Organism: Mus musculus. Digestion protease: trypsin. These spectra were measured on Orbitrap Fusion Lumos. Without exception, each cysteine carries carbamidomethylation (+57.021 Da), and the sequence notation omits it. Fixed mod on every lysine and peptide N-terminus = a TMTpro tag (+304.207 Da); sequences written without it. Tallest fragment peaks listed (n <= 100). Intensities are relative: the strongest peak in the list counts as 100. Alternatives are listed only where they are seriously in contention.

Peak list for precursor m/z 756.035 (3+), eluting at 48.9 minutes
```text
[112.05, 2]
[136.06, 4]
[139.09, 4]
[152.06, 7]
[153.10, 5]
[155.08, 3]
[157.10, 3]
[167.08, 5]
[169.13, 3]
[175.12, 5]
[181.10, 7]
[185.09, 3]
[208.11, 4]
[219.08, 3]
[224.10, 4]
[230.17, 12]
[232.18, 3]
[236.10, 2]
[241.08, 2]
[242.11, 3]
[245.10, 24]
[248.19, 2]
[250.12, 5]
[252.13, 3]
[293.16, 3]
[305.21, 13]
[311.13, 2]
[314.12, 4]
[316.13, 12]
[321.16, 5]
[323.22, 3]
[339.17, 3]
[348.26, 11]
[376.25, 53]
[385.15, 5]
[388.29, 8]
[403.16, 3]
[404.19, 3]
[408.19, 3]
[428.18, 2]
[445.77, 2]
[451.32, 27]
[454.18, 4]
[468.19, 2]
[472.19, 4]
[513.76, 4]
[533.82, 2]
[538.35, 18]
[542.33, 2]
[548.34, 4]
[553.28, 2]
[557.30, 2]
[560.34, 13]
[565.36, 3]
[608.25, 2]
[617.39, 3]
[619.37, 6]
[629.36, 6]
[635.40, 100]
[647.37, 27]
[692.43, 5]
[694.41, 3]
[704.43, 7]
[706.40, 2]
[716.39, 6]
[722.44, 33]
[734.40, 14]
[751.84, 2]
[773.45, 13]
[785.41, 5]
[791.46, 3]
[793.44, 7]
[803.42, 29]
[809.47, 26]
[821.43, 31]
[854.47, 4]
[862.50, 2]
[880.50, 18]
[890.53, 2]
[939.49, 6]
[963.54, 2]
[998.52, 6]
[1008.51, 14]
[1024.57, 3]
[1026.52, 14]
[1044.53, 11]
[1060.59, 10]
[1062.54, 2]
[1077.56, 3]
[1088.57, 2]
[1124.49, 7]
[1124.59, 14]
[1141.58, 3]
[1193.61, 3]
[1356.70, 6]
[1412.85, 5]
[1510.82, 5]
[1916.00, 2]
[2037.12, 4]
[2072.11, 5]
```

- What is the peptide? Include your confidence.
  APSSSSPGS(+79.97)PM(+15.99)ASSPSK, highly likely, 95%; else APSSSS(+79.97)PGSPM(+15.99)ASSPSK, less likely, 5%
The doubt is over which residue is modified.

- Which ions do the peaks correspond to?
  internal PG at 155.08; internal PS-CO at 157.10; internal PS-H2O at 167.08; internal PS at 185.09; internal M(+15.99)A at 219.08; internal SPG-H2O at 224.10; internal SPG at 242.11; internal PM(+15.99) at 245.10; tag ion at 305.21; internal PM(+15.99)A at 316.13; a1 at 348.26; b1 at 376.25; internal PM(+15.99)AS at 403.16; y1 at 451.32; y2 at 538.35; b3-H2O at 542.33; b3 at 560.34; y3-H2O at 617.39; a4 at 619.37; b4-H2O at 629.36; y3 at 635.40; b4 at 647.37; y4-H2O at 704.43; a5 at 706.40; b5-H2O at 716.39; y4 at 722.44; b5 at 734.40; y5-H2O at 791.46; a6 at 793.44; b6-H2O at 803.42; y5 at 809.47; b6 at 821.43; y6-H2O at 862.50; y6 at 880.50; y7-CH4SO at 963.54; b9-H3PO4 at 1044.53; y8-CH4SO at 1060.59; b9-H2O at 1124.49; y8 at 1124.59; b10-H3PO4 at 1141.58; y9-H3PO4 at 1193.61

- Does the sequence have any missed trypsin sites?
  None present.

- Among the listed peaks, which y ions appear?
  y1, y2, y3, y4, y5, y6 and y8.

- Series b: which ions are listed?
  b1, b3, b4, b5 and b6.